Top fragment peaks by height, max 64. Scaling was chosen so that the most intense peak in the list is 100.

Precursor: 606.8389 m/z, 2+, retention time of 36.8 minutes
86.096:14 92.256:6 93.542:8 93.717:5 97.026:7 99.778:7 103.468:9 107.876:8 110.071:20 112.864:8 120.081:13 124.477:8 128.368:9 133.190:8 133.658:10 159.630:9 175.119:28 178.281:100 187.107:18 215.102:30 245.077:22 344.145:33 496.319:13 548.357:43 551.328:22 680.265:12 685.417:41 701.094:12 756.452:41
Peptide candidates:
1. VDELAHFLLR	0.99
Mods: none
Elemental formula: C56H89N15O15
Mass error: -2.5 ppm
Share of listed intensity explained: 54%
Backbone bonds with an ion: 6 of 9
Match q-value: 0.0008
Protein: Melanoma-associated antigen 4 (MAGEA4, P43358)
Protein positions: 114-123
Stretches of unproven order: V1-D2, F7-L9
Fragment assignments: 86.096 immonium L/I; 110.071 immonium H; 120.081 immonium F; 175.119 y1; 187.107 a2; 215.102 b2; 245.077 int. DE; 344.145 b3; 548.357 y4; 685.417 y5; 756.452 y6

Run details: Organism: Homo sapiens. Experimental condition: material: conditioned medium; strain: follower subpopulation. Peptides were produced with trypsin as the protease. Fragmentation was carried out by HCD, with Thermo Orbitrap Fusion Lumos Tribrid as the instrument.